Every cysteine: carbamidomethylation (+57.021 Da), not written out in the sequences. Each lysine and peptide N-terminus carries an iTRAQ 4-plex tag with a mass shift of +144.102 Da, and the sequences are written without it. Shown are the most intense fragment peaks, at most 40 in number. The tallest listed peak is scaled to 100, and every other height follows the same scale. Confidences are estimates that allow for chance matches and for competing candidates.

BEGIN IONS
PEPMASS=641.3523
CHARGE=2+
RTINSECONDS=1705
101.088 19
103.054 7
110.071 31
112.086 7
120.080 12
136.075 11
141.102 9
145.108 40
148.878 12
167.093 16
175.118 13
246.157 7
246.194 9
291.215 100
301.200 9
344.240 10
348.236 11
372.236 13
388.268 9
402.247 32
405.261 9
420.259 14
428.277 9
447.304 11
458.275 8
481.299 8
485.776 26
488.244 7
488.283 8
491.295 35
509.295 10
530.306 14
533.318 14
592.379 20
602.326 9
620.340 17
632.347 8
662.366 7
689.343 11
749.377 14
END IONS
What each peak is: [(291.215, "y1+ +K"), (420.259, "y2+ +E"), (491.295, "y3+ +A"), (620.340, "y4+ +E"), (749.377, "y5+ +E"), (405.261, "b2+ +FL"), (533.318, "b3+ +Q"), (662.366, "b4+ +E"), (402.247, "y2-H2O+"), (602.326, "y4-H2O+"), (632.347, "parent-H2O++"), (120.080, "imm. F"), (145.108, "intact tag")]
Proposed peptide: FLQEEAEK, probability 0.99
Modified residues: only the fixed ones; Theoretical neutral mass: 1280.6856 Da; Precursor error: +3.5 ppm; Backbone bonds with an ion: 6 of 7; Protein: Plectin (PLEC, Q15149); Species: Homo sapiens; Observed mass: 1280.690 Da; Order taken from the database: F1-L2

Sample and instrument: Organism: Homo sapiens. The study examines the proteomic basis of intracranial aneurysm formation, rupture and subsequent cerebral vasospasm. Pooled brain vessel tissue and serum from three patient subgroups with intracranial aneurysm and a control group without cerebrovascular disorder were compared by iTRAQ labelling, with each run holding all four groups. The sample: material: brain vessel tissue; groups in itraq mix: control and three intracranial aneurysm subgroups (pooled). Enzyme: trypsin. Mass spectrometer: LTQ Orbitrap. Fragmentation method: HCD.